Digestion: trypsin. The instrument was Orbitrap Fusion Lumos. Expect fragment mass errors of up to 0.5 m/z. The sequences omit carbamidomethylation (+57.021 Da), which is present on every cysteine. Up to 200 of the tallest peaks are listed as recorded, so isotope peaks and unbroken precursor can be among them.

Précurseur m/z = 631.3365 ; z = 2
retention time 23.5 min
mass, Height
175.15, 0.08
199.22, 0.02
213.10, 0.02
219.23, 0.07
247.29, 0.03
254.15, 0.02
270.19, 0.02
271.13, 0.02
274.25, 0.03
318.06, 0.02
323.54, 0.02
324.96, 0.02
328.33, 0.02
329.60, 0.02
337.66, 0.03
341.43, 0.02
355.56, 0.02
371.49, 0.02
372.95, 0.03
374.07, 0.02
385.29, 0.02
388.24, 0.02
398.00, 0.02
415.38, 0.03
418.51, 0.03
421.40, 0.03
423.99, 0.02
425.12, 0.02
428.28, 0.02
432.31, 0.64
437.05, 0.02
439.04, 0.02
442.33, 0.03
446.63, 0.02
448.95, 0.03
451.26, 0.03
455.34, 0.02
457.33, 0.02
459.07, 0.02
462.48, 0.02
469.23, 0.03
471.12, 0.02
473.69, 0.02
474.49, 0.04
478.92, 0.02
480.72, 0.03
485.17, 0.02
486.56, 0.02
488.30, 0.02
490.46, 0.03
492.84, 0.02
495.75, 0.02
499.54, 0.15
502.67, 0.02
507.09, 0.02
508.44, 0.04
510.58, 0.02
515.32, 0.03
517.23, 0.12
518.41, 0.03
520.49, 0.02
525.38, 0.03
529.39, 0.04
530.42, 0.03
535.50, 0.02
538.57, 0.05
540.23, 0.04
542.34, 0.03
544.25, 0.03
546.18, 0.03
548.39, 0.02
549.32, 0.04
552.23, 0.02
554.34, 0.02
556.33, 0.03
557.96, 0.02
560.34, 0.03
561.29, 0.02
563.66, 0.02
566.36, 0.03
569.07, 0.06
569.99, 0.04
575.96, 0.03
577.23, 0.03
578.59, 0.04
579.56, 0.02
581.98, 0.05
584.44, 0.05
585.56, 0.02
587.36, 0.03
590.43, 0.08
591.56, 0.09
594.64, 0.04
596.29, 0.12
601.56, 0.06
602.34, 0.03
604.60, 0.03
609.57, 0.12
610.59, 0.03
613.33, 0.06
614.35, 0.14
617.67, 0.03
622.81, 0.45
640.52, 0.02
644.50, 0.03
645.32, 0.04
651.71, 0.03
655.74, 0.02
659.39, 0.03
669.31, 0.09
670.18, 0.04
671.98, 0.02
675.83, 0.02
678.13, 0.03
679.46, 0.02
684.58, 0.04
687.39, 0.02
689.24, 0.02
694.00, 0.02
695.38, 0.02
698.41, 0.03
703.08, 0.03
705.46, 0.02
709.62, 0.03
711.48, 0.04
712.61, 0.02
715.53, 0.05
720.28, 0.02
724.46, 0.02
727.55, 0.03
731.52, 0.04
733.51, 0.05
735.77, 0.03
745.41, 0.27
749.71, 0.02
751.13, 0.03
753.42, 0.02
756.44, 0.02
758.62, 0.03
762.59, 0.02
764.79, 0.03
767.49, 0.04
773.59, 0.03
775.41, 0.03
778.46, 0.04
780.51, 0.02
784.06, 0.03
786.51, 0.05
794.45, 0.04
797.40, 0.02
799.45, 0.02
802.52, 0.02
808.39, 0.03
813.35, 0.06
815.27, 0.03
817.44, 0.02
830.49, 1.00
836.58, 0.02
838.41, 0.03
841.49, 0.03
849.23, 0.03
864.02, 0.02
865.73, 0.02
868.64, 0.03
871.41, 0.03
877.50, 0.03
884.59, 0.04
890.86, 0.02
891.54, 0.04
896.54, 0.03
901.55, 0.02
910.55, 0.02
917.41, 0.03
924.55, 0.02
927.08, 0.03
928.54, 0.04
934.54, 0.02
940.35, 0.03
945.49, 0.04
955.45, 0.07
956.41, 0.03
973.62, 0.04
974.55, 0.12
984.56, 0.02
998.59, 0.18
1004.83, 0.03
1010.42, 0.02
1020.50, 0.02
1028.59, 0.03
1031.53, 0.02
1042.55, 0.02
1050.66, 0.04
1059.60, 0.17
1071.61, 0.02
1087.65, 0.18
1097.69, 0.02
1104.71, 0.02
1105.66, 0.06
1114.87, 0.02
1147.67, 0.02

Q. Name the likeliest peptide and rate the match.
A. FVNRPTDSGLR
Certainty: confident, 99%

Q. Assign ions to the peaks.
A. 175.15 [y1]; 219.23 [a2]; 432.31 [y4]; 499.54 [y9-H2O 2+]; 517.23 [b4]; 518.41 [b4 iso1]; 596.29 [b5-H2O]; 614.35 [b5]; 622.81 [precursor-H2O 2+]; 698.41 [b6-NH3]; 745.41 [y7]; 830.49 [b7]; 917.41 [b8]; 974.55 [b9]; 998.59 [y9-NH3]; 1059.60 [a10]; 1087.65 [b10]

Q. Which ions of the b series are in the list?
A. b4, b5, b7, b8, b9 and b10.

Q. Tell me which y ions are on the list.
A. y1, y4 and y7.

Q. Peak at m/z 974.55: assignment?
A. The signal at m/z 974.55 corresponds to b9, namely the first 9 residues (FVNRPTDSG), charge 1+.